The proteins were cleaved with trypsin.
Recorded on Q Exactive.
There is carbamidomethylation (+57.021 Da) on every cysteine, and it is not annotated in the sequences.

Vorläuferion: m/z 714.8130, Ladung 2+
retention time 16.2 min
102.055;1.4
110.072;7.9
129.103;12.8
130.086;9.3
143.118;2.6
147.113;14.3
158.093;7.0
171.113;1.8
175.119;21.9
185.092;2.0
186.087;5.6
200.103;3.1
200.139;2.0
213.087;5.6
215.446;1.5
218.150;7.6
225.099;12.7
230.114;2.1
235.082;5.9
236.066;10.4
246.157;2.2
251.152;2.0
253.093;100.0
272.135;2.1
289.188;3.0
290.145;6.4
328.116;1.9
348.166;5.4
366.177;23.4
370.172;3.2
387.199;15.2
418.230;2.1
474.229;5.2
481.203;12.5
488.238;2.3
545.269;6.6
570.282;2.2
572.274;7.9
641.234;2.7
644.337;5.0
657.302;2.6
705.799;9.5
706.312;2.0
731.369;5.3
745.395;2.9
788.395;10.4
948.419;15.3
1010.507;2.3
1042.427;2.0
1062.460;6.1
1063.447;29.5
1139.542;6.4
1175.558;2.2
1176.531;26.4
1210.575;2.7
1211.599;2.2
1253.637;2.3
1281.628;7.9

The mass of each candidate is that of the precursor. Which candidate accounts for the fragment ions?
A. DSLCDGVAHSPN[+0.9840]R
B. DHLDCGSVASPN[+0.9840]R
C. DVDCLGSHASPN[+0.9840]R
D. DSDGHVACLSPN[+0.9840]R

DHLDCGSVASPN[+0.9840]R, option B. Matches among the b and y ions: 6 for A, 17 for B, 7 for C and 6 for D.

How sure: very strong
Assignments: 110.072 -> imm H, 143.118 -> int(VA-CO), 158.093 -> y1-NH3, 171.113 -> int(VA), 175.119 -> y1, 185.092 -> int(SP), 213.087 -> int(PN[+0.9840]), 225.099 -> a2, 235.082 -> b2-H2O, 251.152 -> int(HL), 253.093 -> b2, 272.135 -> y2-H2O, 290.145 -> y2, 348.166 -> b3-H2O, 366.177 -> b3, 370.172 -> y3-NH3, 387.199 -> y3, 474.229 -> y4, 481.203 -> b4, 545.269 -> y5, 641.234 -> b5, 644.337 -> y6, 657.302 -> y12^2+, 731.369 -> y7, 788.395 -> y8, 948.419 -> y9, 1042.427 -> b10, 1063.447 -> y10, 1176.531 -> y11